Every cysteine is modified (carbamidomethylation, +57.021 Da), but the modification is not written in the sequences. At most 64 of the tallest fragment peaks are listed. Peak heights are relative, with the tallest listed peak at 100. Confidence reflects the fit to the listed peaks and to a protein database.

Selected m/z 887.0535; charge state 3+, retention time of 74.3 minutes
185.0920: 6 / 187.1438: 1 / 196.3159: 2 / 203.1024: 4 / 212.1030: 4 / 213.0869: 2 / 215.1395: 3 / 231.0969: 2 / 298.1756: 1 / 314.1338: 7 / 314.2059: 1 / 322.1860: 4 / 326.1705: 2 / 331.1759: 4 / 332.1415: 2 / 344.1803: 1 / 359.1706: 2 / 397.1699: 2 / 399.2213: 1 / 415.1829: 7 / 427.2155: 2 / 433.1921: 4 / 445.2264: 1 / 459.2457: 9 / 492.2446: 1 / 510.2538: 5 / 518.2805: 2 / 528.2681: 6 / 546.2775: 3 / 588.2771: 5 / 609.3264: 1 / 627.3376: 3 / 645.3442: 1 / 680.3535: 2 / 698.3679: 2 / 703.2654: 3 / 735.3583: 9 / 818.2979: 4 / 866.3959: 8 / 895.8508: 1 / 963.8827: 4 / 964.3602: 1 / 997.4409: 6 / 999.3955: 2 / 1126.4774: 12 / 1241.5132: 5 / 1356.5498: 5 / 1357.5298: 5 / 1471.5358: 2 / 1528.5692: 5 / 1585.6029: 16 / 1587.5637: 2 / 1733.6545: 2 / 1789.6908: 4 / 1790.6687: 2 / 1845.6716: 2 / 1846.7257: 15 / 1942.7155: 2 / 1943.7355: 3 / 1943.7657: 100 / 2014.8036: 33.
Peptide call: TTETLVAPGGFGGDDDEMMFEHFR
P(correct): 0.99
Calculated monoisotopic mass: 2658.1367 Da
Precursor error: +0.8 ppm
Intensity explained: 85%
Bonds covered: 18 of 23
Taxon: Sordaria macrospora
Observed mass: 2658.139 Da
Fragment annotation:
y17	1943.7657
y18	2014.8036
y13	1585.6029
y16	1846.7257
y8	1126.4774
y5	735.3583
y3	459.2457
y6	866.3959
b4-H2O	415.1829
b3-H2O	314.1338
y7	997.4409
b5-H2O	528.2681
b2-H2O	185.0920
y10	1356.5498
y9	1241.5132
y12	1528.5692
y15	1789.6908
y17-NH3++	963.8827
int(PGG)	212.1030
y2	322.1860
b2	203.1024
b4	433.1921
b5	546.2775
int(TL)	215.1395
b6-H2O	627.3376
b7-H2O	698.3679
int(PGGF)	359.1706
y18-NH3++	999.3955
b3	332.1415
int(TE)	231.0969
int(TE-H2O)	213.0869
int(ETL-H2O)	326.1705
a5	518.2805
int(TLV)	314.2059
int(TL-CO)	187.1438
b6	645.3442
int(ETL)	344.1803
int(TETL)	445.2264

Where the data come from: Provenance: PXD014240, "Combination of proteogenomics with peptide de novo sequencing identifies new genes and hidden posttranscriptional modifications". organism=Sordaria macrospora. For digestion, trypsin was used.